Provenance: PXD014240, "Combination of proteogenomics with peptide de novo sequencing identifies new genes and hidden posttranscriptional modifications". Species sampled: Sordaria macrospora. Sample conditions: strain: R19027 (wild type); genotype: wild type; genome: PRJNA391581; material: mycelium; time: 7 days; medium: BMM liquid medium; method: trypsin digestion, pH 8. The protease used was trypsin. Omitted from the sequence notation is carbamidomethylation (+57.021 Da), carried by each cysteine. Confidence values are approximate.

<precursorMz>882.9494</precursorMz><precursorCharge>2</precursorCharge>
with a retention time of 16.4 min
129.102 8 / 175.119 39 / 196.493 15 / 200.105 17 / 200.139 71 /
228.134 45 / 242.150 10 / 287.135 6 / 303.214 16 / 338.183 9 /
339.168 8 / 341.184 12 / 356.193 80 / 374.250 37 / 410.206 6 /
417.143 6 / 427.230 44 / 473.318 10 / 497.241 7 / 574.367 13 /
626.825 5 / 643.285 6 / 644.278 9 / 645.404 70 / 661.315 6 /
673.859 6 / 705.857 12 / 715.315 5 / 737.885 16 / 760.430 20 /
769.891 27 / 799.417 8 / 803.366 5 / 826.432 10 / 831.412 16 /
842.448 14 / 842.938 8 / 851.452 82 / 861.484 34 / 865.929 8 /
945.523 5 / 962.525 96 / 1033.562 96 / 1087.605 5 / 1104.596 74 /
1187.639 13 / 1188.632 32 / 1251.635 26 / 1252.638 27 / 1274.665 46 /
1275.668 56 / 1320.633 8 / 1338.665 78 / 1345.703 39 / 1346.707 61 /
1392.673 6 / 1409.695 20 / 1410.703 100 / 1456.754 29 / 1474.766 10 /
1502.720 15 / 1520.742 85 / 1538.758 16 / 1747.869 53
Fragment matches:
* 175.119 = y1
* 200.105 = int(QA)
* 200.139 = a2
* 228.134 = b2
* 242.150 = int(LQ)
* 287.135 = int(QAS)
* 303.214 = y2
* 338.183 = b3-H2O
* 339.168 = b3-NH3
* 356.193 = b3
* 374.250 = y3
* 410.206 = b4-NH3
* 427.230 = b4
* 473.318 = y4
* 574.367 = y5
* 643.285 = b6-H2O
* 645.404 = y6
* 760.430 = y7
* 803.366 = b8
* 861.484 = y8
* 962.525 = y9
* 1033.562 = y10
* 1104.596 = y11
* 1187.639 = y12-CH4SO
* 1251.635 = y12
* 1252.638 = y12 isotope
* 1274.665 = y13-CH4SO
* 1275.668 = y13-CH4SO isotope
* 1338.665 = y13
* 1345.703 = y14-CH4SO
* 1346.707 = y14-CH4SO isotope
* 1392.673 = y14-NH3
* 1409.695 = y14
* 1520.742 = y15-NH3
Assignment: NLQASM[+15.9949]AATTDATVAKR
Conf.: 99%
Chemical formula: C71H125N23O27S; Theoretical neutral mass: 1763.8836 Da; Precursor mass error: +0.4 ppm; Intensity explained: 70%; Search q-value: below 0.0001; Protein match: Importin N-terminal domain-containing protein (SMACR_03371, A0A8S8ZXC8); Location: 433-449; Order not shown by the fragments: N1-L2